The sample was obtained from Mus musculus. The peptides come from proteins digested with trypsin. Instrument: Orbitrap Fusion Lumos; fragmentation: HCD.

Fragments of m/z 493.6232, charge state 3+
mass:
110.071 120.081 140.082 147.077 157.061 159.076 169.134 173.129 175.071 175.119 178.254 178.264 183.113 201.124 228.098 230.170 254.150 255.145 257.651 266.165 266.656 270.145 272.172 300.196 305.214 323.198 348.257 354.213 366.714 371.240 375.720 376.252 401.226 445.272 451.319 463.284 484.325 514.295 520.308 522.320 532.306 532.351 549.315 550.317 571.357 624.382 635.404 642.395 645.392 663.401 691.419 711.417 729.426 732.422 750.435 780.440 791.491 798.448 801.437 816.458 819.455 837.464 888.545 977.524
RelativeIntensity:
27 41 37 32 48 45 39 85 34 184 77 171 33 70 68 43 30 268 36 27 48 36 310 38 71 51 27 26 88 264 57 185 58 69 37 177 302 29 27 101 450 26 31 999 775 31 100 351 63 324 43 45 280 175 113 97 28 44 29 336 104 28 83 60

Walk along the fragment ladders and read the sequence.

Precursor record: m/z 493.6232 | charge 3+ | neutral mass 1477.848 Da.

y series, C-terminal end first, starting from the mass of water plus a proton (19.018):
y1 175.119: +156.101 = R
y2 272.172: +97.053 = P
y3 371.240: +99.068 = V
y4 484.325: +113.085 = L/I
y5 571.357: +87.032 = S
y6 642.395: +71.038 = A
y7 729.426: +87.031 = S
y8 816.458: +87.032 = S
Taking the last y ion from MH+ leaves 662.40 = an unresolved gap

b ladder, starting at 1.007 for a proton, read from the N-terminus:
b1 376.252: +375.245 = A with the terminal +304.21
b2 463.284: +87.032 = S
b3 550.317: +87.033 = S
b4 663.401: +113.084 = L/I
b5 750.435: +87.034 = S
b6 837.464: +87.029 = S

Sequence matched: (tmtpro)-ASSLSSASLVPR (theoretical mass 1477.842 Da). The mass differences alone cannot distinguish L from I.

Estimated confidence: confident, 99%
Ions assigned: 147.077 int(SS-28), 157.061 int(SS-18), 159.076 int(SA), 173.129 int(SL-28), 175.071 int(SS), 175.119 y1, 183.113 int(SL-18), 201.124 int(SL), 255.145 y2-17, 272.172 y2, 305.214 intact tag, 348.257 a1, 354.213 y3-17, 371.240 y3, 376.252 b1, 445.272 b2-18, 463.284 b2, 484.325 y4, 522.320 a3, 532.306 b3-18, 550.317 b3, 571.357 y5, 624.382 y6-18, 635.404 a4, 642.395 y6, 645.392 b4-18, 663.401 b4, 711.417 y7-18, 729.426 y7, 732.422 b5-18, 750.435 b5, 798.448 y8-18, 816.458 y8, 819.455 b6-18, 837.464 b6, 977.524 b8-18